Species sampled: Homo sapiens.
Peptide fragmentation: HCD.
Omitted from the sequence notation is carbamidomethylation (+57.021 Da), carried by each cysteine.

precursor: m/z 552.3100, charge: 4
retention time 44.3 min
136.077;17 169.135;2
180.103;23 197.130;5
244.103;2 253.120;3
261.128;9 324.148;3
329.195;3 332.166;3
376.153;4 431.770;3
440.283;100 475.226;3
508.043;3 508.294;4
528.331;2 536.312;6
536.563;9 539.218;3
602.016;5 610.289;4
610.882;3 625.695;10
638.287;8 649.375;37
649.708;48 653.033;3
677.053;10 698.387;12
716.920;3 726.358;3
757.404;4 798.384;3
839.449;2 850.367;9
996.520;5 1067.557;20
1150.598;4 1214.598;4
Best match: IM[Oxidation]AATNRPDIIDPAILRPGR [very likely]
Chemical formula: C95H164N30O28S; Precursor mass error: +2.6 ppm; Share of listed intensity explained: 63%; Bond coverage: 8 of 19; Protein: Nuclear valosin-containing protein-like (NVL, O15381); Location: 720-739; Stretches of unproven order: T5-R7, P8-D9, I10-D12, P13-R17, P18-R20
Matched peaks: 197.130 [b2-CH4SO]; 261.128 [b2]; 329.195 [y3]; 332.166 [b3]; 431.770 [y8-NH3 2+]; 440.283 [y8 2+]; 536.312 [p-CH4SO 4+]; 536.563 [p-CH4SO 4+ M+1]; 602.016 [y16 3+]; 610.882 [y11 2+]; 625.695 [y17 3+]; 649.375 [y18 3+]; 649.708 [y18 3+ M+1]; 698.387 [y19 3+]; 716.920 [y13 2+]